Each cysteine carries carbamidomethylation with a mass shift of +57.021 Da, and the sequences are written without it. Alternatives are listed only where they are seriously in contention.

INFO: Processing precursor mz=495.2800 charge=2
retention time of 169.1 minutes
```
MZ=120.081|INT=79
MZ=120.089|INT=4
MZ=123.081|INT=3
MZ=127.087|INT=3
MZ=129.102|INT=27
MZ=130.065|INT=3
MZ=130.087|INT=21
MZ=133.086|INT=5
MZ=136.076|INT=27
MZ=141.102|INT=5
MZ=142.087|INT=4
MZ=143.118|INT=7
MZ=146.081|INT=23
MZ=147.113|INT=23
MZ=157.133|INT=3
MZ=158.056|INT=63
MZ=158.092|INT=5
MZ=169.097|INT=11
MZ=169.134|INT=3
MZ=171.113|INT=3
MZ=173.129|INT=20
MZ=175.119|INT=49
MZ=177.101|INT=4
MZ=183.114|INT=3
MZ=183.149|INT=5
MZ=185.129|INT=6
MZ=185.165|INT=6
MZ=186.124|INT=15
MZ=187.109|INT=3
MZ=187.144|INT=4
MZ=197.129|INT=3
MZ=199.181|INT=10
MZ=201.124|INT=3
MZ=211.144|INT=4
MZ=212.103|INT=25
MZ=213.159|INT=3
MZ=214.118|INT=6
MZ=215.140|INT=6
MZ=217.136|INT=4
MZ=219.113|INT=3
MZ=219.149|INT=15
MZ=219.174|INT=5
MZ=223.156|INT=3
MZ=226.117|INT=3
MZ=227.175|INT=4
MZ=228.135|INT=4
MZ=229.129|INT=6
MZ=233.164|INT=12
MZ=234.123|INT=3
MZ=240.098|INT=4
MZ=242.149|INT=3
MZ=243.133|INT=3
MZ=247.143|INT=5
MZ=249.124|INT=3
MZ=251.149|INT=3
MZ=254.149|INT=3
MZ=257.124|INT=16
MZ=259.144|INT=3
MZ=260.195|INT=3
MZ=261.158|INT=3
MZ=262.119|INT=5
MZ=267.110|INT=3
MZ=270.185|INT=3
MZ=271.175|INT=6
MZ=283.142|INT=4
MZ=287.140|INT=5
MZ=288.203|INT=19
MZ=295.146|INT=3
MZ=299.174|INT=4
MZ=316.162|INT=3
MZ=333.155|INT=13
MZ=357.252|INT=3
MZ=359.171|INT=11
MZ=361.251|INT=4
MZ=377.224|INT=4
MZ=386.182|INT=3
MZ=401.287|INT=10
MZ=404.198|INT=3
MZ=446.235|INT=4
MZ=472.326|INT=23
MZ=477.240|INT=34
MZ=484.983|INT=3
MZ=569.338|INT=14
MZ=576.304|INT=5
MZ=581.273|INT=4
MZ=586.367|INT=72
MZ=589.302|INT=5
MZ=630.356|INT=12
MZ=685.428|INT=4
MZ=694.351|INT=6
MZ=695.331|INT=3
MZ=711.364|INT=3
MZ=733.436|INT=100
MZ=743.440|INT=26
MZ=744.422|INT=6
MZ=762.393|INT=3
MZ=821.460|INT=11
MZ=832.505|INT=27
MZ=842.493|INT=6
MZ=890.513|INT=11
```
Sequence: [+43.0058]-NVFNALIR - 99%
PTMs: carbamylation on the N-terminus
Molecular formula: C44H72N14O12
Monoisotopic mass: 988.5454 Da
Bonds covered: 7 of 7
Protein: Mitochondrial 2-oxoglutarate/malate carrier protein (SLC25A11, Q02978)
Protein's organism: Homo sapiens
Precursor neutral mass: 988.545 Da
Stretches of unproven order: none
Ions assigned: 120.081 (F immonium) | 157.133 (internal-AL-28) | 158.056 (b1) | 158.092 (y1-17) | 175.119 (y1) | 185.129 (internal-AL) | 199.181 (internal-LI-28) | 219.149 (internal-VF-28) | 227.175 (internal-LI) | 229.129 (a2) | 234.123 (internal-FN-28) | 240.098 (b2-17) | 247.143 (internal-VF) | 257.124 (b2) | 262.119 (internal-FN) | 271.175 (y2-17) | 288.203 (y2) | 299.174 (internal-NAL) | 333.155 (internal-FNA) | 386.182 (b3-18) | 401.287 (y3) | 404.198 (b3) | 472.326 (y4) | 569.338 (y5-17) | 586.367 (y5) | 733.436 (y6) | 832.505 (y7)

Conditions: The material is from Homo sapiens. The sample: run type: fraction series; strain: HEK293; material: cells; dose: 250 µg peptide; fraction: 06. Enzyme: trypsin. These are HCD spectra.